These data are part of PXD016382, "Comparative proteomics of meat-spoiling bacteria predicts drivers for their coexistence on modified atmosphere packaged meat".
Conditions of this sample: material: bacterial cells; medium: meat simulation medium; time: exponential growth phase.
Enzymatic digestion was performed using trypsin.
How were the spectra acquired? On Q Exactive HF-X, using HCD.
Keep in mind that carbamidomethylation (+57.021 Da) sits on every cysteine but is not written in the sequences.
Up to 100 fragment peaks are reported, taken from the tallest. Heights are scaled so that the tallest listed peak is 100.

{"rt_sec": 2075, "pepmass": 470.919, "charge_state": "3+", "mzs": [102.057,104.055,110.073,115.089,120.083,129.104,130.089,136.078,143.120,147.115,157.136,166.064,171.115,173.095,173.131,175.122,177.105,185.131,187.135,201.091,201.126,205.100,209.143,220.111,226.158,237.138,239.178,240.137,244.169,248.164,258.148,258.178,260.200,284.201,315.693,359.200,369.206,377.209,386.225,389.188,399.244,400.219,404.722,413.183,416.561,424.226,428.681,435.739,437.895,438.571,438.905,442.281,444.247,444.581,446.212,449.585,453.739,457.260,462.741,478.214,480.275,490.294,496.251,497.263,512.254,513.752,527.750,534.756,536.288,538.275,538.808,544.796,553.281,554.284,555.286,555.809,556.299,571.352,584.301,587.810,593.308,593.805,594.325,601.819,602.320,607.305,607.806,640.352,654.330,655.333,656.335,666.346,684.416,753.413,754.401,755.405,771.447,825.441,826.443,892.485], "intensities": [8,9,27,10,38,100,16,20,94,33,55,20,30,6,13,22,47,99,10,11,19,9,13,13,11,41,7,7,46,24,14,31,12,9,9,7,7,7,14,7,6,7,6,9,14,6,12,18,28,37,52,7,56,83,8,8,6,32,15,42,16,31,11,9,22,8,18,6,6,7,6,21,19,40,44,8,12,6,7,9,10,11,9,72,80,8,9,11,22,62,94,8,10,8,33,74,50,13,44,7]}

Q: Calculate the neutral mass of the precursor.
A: The calculation (m/z − 1.00728) × 3 returns 1409.735 Da.

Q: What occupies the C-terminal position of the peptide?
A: Lysine [K].

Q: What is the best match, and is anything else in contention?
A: VHVM[+15.9949]GYHDVLPK (0.99)

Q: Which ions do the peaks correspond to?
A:
ion	m/z
y1	147.115
y2	244.169
y5	571.352
y9^2+	538.275
y10^2+	587.810
y11^2+	656.335
y11^3+	437.895
b2	237.138
b8^2+	478.214
b9^2+	527.750
y1-18	129.104
y1-17	130.089
y2-18	226.158
y10-64^2+	555.809
a2	209.143
precursor-64^3+	449.585
M immonium	104.055
H immonium	110.073
Y immonium	136.078